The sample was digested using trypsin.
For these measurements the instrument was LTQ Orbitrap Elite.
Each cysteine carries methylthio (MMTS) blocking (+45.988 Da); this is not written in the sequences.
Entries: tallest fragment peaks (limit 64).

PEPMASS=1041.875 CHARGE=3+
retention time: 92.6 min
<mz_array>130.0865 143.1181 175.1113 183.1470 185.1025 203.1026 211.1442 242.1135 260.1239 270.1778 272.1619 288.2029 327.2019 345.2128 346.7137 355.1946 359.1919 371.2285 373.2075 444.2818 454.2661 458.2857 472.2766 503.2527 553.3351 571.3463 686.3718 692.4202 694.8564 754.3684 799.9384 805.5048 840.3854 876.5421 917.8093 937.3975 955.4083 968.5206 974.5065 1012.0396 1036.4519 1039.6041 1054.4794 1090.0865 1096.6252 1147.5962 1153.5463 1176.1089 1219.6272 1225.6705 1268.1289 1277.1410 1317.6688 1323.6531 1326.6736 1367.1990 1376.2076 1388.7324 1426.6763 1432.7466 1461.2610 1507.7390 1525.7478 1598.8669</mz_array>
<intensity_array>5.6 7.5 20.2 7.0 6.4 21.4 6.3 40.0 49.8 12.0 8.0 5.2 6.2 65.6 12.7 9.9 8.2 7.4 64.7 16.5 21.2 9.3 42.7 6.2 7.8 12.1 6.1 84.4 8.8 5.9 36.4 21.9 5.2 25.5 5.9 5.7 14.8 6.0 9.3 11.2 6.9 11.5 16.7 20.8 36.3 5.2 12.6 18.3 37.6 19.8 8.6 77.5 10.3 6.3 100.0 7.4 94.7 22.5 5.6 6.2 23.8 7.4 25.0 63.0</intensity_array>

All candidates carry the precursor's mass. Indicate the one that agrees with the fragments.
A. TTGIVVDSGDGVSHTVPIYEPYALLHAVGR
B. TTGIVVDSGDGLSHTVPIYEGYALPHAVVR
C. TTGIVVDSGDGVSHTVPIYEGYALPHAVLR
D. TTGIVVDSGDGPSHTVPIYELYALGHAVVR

C.

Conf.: 99%
Fragment assignments:
1326.67 → y25++
1376.21 → y26++
692.42 → y6
1277.14 → y24++
345.21 → a4
373.21 → b4
1598.87 → y14
260.12 → b3
472.28 → b5
242.11 → b3-H2O
1219.63 → y23++
799.94 → y14++
1096.63 → y10
876.54 → y8
1525.75 → b16
1461.26 → y28++
1388.73 → y12
805.50 → y7
203.10 → b2
454.27 → b5-H2O
1090.09 → y20++
1225.67 → y11
1176.11 → y22++
444.28 → a5
346.71 → y6++
571.35 → b6
1039.60 → y9
1012.04 → y18++
1317.67 → y25-H2O++
355.19 → b4-H2O
974.51 → y28+++
1268.13 → y24-H2O++
272.16 → int. TGI
553.34 → b6-H2O
1367.20 → y26-H2O++
371.23 → int. TGIV
1507.74 → b16-H2O
211.14 → int. PI
1432.75 → y27++
503.25 → int. PIYE
686.37 → b7
968.52 → y17++
754.37 → b16-H2O++
1426.68 → b15
288.20 → y2
1147.60 → y21++